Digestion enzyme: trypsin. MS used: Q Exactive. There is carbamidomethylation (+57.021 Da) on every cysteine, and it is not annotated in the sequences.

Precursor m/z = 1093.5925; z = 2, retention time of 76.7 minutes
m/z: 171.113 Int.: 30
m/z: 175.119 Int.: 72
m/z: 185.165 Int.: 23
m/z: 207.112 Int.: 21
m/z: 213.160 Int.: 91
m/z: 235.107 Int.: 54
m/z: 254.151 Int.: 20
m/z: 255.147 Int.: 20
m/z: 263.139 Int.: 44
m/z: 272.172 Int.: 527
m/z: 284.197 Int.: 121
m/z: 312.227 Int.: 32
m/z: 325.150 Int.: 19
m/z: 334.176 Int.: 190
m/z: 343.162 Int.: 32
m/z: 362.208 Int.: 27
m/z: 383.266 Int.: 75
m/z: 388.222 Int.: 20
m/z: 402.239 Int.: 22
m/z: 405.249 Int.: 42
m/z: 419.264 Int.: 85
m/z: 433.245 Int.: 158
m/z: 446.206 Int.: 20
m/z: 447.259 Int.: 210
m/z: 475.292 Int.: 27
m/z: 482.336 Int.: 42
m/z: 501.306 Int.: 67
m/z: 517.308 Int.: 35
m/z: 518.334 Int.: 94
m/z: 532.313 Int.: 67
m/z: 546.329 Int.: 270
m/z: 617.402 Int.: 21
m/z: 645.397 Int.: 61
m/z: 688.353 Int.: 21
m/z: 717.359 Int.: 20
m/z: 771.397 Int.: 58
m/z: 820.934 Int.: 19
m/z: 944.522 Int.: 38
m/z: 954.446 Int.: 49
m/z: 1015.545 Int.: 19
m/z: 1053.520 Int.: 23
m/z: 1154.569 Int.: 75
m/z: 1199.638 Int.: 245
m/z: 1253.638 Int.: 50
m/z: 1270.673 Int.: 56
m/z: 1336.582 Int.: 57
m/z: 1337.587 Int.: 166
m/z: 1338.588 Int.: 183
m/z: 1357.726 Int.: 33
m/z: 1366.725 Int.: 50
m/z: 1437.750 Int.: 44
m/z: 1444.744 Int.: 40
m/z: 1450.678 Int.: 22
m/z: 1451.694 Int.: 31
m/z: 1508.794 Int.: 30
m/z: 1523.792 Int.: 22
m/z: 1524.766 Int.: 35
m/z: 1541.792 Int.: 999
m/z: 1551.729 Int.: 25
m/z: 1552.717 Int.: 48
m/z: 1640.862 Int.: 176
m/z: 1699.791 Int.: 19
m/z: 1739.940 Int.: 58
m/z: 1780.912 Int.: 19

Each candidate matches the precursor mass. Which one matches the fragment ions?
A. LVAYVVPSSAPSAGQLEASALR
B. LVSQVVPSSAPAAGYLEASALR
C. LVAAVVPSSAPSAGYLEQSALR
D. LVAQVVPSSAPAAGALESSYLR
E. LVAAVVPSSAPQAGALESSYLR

A fits best. Matches among the b and y ions: 17 for A, 3 for B, 3 for C, 3 for D and 3 for E.

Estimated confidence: confident
Explained peaks:
- int(VA), 171.113
- y1, 175.119
- a2, 185.165
- int(AY-CO), 207.112
- b2, 213.160
- int(AY), 235.107
- int(YV), 263.139
- b3, 284.197
- int(VAY), 334.176
- int(PSSA), 343.162
- int(YVV), 362.208
- a4, 419.264
- int(VAYV), 433.245
- b4, 447.259
- y5, 517.308
- a5, 518.334
- b5, 546.329
- a6, 617.402
- b6, 645.397
- y16++, 771.397
- y17++, 820.934
- y9, 944.522
- y10, 1015.545
- y12, 1199.638
- y13-NH3, 1253.638
- y13, 1270.673
- y15, 1444.744
- y16-NH3, 1524.766
- y16, 1541.792
- y17, 1640.862
- y18, 1739.940